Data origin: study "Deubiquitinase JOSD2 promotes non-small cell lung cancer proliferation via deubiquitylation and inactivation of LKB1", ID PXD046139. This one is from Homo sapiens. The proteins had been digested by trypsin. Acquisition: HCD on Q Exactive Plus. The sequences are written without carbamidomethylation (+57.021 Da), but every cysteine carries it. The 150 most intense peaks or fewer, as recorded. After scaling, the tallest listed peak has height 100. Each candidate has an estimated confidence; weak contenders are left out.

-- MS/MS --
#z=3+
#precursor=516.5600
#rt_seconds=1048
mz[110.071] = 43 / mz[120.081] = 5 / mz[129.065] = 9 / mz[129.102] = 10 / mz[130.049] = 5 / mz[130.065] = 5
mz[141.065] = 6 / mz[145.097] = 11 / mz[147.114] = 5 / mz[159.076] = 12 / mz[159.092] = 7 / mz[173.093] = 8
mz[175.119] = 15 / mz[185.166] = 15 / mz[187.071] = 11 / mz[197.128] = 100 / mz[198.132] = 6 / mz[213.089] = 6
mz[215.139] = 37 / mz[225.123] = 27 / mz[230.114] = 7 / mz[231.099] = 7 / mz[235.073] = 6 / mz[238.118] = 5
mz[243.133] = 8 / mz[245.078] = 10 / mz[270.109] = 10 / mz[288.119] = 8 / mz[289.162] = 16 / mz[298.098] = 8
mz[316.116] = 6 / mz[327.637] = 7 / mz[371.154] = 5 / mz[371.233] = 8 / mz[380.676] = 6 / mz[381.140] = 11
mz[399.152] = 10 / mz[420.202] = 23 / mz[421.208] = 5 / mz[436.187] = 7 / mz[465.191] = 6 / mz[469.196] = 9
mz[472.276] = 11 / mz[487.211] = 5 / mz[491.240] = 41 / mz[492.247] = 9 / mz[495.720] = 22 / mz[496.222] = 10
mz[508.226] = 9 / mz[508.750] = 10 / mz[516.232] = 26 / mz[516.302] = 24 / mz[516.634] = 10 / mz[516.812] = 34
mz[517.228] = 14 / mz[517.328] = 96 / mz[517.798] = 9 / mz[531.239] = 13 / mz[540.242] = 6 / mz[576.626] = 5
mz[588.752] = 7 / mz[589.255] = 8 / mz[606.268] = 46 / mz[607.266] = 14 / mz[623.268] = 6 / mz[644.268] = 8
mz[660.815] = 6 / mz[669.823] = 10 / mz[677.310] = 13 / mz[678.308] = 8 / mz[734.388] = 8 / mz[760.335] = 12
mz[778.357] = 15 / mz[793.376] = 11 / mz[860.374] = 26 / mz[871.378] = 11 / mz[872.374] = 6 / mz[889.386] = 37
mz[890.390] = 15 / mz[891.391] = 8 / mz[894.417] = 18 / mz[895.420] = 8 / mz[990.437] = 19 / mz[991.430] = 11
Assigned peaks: 175.119: y1 +R | 289.162: y2 +N | 420.202: y3 +M | 491.240: y4 +A | 606.268: y5 +D | 677.310: y6 +A | 778.357: y7 +T | 990.437: y9 +T[Dehydrated]E | 495.720: y9++ | 531.239: y10++ +A | 588.752: y11++ +D | 243.133: b2 +EL | 487.211: b4 +ED | 871.378: b8 | 760.335: y7-H2O | 380.676: y7-H2O++ | 889.386: y8-H2O | 644.268: y12-H2O++ | 225.123: b2-H2O | 469.196: b4-H2O | 623.268: b6-H2O | 215.139: a2 | 145.097: internal-TA-CO | 159.076: internal-DA-CO | 173.093: internal-TA | 187.071: internal-DA | 213.089: internal-T[Dehydrated]E | 231.099: internal-ET | 245.078: internal-ED | 270.109: internal-DAT[Dehydrated] | 288.119: internal-TAD | 316.116: internal-EDA | 399.152: internal-EDAT[Dehydrated] | 421.208: y3 M+1 | 492.247: y4 M+1 | 496.222: y9++ M+1 | 589.255: y11++ M+1 | 607.266: y5 M+1 | 678.308: y6 M+1 | 872.374: b8 M+1 | 890.390: y8-H2O M+1 | 891.391: y8-H2O M+2
Ranked matches:
1. ELEDAT[Dehydrated]ETADAMNR, 40%
2. ELEDATET[Dehydrated]ADAMNR, 30%
3. ELEDATE[Dehydrated]TADAMNR, 20%
Protein: Myosin-9 (MYH9, P35579); Organism: Homo sapiens